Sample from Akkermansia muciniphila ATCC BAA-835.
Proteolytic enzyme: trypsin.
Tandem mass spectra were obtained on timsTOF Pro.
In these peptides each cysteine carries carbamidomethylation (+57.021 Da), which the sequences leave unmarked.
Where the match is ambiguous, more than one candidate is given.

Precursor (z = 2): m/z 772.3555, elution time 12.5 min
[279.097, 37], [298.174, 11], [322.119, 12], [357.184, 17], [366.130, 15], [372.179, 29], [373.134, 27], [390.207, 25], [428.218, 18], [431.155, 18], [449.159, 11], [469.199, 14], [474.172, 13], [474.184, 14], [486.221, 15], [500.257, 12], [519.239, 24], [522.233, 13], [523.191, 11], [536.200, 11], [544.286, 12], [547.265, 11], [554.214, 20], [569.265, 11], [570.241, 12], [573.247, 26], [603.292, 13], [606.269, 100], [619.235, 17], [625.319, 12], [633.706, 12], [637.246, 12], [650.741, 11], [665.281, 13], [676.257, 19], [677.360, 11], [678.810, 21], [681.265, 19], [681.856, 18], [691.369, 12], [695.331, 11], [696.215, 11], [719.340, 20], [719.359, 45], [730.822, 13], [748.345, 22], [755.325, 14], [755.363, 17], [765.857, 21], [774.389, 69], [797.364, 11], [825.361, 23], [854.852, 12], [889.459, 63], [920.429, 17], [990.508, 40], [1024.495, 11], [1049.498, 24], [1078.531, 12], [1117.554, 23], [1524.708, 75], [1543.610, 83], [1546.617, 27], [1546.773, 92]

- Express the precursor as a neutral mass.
  1542.696 Da, found by subtracting 1.00728 from the m/z and multiplying the difference by 2.

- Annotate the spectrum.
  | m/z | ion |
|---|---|
| 519.239 | y4 |
| 606.269 | y5 |
| 719.359 | y6 |
| 889.459 | y8 |
| 990.508 | y9 |
| 279.097 | b2 |
| 366.130 | b3 |
| 554.214 | b5 |
| 825.361 | b8 |
| 449.159 | b4-H2O |
| 536.200 | b5-H2O |
| 637.246 | b6-H2O |
| 920.429 | b9-H2O |
| 797.364 | a8 |
| 373.134 | internal EQD |

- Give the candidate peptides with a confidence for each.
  {"YDSTSTGILSEQDK": "99%"}

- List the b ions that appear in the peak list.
  b2, b3, b5 and b8.

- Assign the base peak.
  The peak at m/z 606.269 is the ion y5, which here means the last 5 residues (SEQDK), charge 1+.

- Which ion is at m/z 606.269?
  That peak, m/z 606.269, is y5: the last 5 residues (SEQDK), charge 1+.

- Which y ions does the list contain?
  y4, y5, y6, y8 and y9.